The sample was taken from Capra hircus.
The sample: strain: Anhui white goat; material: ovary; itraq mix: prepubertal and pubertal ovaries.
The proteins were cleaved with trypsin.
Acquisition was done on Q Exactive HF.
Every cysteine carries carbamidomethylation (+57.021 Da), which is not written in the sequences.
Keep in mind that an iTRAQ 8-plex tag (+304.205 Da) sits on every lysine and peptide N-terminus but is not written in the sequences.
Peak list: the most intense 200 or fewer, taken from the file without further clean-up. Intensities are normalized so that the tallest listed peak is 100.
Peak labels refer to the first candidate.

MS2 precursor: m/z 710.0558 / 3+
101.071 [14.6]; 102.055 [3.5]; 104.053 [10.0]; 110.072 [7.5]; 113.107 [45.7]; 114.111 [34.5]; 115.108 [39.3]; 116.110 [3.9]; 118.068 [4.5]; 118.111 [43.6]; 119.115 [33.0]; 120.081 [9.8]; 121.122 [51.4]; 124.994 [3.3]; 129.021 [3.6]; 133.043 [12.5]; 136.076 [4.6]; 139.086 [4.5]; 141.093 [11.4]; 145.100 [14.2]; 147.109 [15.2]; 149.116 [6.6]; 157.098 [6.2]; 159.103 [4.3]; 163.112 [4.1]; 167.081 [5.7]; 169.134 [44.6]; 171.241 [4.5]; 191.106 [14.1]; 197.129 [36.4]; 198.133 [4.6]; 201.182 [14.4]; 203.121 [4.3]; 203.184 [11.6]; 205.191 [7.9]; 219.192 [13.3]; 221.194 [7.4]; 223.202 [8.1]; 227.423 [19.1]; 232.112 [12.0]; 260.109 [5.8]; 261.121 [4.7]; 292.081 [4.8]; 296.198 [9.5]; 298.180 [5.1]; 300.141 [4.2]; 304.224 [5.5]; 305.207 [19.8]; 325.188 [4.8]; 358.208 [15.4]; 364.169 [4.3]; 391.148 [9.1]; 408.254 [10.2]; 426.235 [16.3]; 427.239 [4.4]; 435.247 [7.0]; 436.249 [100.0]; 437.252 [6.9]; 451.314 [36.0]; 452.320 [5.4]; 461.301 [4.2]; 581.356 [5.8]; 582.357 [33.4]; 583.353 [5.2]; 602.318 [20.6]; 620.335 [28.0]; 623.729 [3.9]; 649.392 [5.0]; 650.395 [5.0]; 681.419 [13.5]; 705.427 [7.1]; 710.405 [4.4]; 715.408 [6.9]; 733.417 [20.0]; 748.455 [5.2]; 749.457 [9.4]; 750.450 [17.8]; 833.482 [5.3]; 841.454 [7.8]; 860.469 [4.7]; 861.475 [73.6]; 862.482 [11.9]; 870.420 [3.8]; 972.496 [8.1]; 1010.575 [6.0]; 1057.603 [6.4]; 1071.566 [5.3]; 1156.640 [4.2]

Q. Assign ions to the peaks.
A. 451.31 (y1 +K) | 582.36 (y2 +M) | 681.42 (y3 +V) | 841.45 (y4 +C) | 972.50 (y5 +M) | 1071.57 (y6 +V) | 436.25 (b1 +M) | 620.34 (b3 +PS) | 733.42 (b4 +L) | 861.48 (b5 +Q) | 1057.60 (b7 +PV) | 602.32 (b3-H2O) | 715.41 (b4-H2O) | 408.25 (a1) | 705.43 (a4) | 833.48 (a5) | 169.13 (internal PV-CO) | 197.13 (internal PV) | 325.19 (internal QPV) | 391.15 (internal VMC) | 426.24 (internal PSLQ) | 101.07 (imm(Q)) | 104.05 (imm(M)) | 133.04 (imm(C(cam))) | 113.11 (tag reporter) | 114.11 (tag reporter) | 115.11 (tag reporter) | 116.11 (tag reporter) | 118.11 (tag reporter) | 119.12 (tag reporter) | 121.12 (tag reporter) | 198.13 (internal PV 13C) | 427.24 (internal PSLQ 13C) | 437.25 (b1 13C) | 452.32 (y1 13C) | 862.48 (b5 13C)

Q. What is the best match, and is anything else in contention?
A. {"MPSLQPVVMCVMK": "99%"}

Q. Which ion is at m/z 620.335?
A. The ion observed at m/z 620.335 is b3. It represents the first 3 residues (MPS), charge 1+.